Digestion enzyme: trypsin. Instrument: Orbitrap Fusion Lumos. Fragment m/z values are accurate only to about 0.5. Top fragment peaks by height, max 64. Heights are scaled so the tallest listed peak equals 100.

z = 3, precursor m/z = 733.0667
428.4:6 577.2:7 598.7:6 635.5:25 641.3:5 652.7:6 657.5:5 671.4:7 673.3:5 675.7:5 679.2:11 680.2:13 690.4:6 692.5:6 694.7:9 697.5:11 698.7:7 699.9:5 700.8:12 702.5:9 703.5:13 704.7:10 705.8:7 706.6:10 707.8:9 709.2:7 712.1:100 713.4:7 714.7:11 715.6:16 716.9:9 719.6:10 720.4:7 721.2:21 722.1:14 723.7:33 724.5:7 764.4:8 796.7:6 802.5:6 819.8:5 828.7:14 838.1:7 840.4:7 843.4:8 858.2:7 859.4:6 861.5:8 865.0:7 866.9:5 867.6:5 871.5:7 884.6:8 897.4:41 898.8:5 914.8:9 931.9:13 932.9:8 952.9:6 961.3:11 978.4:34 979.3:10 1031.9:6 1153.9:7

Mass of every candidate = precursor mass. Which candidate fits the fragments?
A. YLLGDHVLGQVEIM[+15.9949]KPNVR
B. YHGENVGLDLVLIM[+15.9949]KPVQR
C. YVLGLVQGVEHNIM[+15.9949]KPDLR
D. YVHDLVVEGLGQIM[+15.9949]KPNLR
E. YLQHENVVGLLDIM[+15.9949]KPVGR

It is E, YLQHENVVGLLDIM[+15.9949]KPVGR. Matching b and y ions: 4 for A, 4 for B, 2 for C, 2 for D and 13 for E.

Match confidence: 0.99
Annotation: 428.4 y4, 657.5 y12++, 671.4 b5, 703.5 y6, 828.7 y15++, 884.6 b7, 897.4 y16++, 961.3 y17++